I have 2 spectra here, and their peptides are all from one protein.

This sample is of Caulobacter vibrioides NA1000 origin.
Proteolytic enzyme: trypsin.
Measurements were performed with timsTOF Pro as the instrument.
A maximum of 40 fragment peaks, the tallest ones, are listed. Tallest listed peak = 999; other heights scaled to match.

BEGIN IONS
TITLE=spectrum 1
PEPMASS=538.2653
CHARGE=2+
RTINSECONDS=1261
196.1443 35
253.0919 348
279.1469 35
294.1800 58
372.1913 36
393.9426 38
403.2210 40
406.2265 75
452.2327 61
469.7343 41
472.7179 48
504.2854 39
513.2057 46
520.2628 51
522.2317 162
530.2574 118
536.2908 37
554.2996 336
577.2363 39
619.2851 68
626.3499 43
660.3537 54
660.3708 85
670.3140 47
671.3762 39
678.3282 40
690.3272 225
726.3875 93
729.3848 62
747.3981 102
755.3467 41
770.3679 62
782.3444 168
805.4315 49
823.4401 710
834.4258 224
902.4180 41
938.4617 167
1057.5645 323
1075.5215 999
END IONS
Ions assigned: 294.1800 -> y_2, 554.2996 -> y_4, 726.3875 -> y_6, 823.4401 -> y_7, 938.4617 -> y_8, 469.7343 -> y_8++, 253.0919 -> b_2, 522.2317 -> b_5, 619.2851 -> b_6, 782.3444 -> b_7, 536.2908 -> y_4-H2O, 805.4315 -> y_7-H2O, 403.2210 -> y_7-H2O++, 1075.5215 -> precursor, 530.2574 -> internal PTAPY
Candidate peptides:
1. HDPTAPYFK (99%)

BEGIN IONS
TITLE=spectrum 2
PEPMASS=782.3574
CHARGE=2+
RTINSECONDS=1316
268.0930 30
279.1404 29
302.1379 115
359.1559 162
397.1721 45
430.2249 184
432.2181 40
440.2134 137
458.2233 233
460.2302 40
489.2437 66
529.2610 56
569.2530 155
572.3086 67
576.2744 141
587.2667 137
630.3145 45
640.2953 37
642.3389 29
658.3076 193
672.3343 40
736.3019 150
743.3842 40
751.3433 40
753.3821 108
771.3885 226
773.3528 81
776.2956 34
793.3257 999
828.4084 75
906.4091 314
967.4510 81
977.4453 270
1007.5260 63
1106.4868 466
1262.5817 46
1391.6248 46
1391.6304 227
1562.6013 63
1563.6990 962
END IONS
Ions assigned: 432.2181 -> y_4, 489.2437 -> y_5, 576.2744 -> y_6, 736.3019 -> y_7, 793.3257 -> y_8, 397.1721 -> y_8++, 906.4091 -> y_9, 977.4453 -> y_10, 1106.4868 -> y_11, 1262.5817 -> y_13, 1391.6248 -> y_14, 302.1379 -> b_3, 359.1559 -> b_4, 458.2233 -> b_5, 587.2667 -> b_6, 658.3076 -> b_7, 771.3885 -> b_8, 828.4084 -> b_9, 776.2956 -> y_8-NH3, 440.2134 -> b_5-H2O, 569.2530 -> b_6-H2O, 640.2953 -> b_7-H2O, 753.3821 -> b_8-H2O, 773.3528 -> precursor-H2O++, 1563.6990 -> precursor
Candidate peptides:
1. TAEGVEALGC[Carbamidomethyl]SGGAER (99%)

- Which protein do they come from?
  DUF4139 domain-containing protein (CCNA_01089, A0A0H3C7A5).

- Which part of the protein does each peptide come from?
  TAEGVEALGCSGGAER (190-205), HDPTAPYFK (518-526).

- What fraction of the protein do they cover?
  Sequence coverage: 25/563 residues, 4%.